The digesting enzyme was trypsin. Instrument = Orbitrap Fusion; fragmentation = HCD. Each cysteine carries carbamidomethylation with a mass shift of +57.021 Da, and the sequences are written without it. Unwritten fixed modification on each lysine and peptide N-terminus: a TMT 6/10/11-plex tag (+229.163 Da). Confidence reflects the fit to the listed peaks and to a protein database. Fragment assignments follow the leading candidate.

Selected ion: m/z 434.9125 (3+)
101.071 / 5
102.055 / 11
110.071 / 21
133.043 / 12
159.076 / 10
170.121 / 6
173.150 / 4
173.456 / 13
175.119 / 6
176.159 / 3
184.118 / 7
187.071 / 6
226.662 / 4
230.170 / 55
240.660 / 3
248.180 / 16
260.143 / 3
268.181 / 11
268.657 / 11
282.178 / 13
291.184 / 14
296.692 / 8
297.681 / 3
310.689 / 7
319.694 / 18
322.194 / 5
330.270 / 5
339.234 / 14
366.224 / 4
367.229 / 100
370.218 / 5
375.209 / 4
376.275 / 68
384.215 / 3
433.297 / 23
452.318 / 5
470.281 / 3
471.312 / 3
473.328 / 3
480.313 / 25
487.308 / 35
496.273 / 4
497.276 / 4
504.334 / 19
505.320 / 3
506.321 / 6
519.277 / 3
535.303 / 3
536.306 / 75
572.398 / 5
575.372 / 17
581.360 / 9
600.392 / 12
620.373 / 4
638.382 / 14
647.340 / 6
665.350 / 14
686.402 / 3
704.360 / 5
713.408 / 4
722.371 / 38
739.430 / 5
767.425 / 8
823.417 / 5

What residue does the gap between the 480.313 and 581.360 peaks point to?
Spacing 101.047 -> threonine (T), residue mass 101.048.

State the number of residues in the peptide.
Its length is 7 residues.

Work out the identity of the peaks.
376.275 y1; 536.306 y2; 268.657 y2 2+; 665.350 y3; 722.371 y4; 823.417 y5; 367.229 b1; 184.118 b1 2+; 480.313 b2; 240.660 b2 2+; 581.360 b3; 291.184 b3 2+; 638.382 b4; 319.694 b4 2+; 767.425 b5; 384.215 b5 2+; 519.277 y2-NH3; 260.143 y2-NH3 2+; 647.340 y3-H2O; 704.360 y4-H2O; 282.178 b3-H2O 2+; 620.373 b4-H2O; 310.689 b4-H2O 2+; 375.209 b5-H2O 2+; 339.234 a1; 452.318 a2; 739.430 a5; 159.076 int(TG); 187.071 int(GE); 102.055 imm. E; 110.071 imm. H; 133.043 imm. C(cam); 230.170 whole tag

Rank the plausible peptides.
HLTGECK
Posterior probability: 99%

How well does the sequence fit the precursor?
The expected m/z is 434.9129, making the error -0.8 ppm.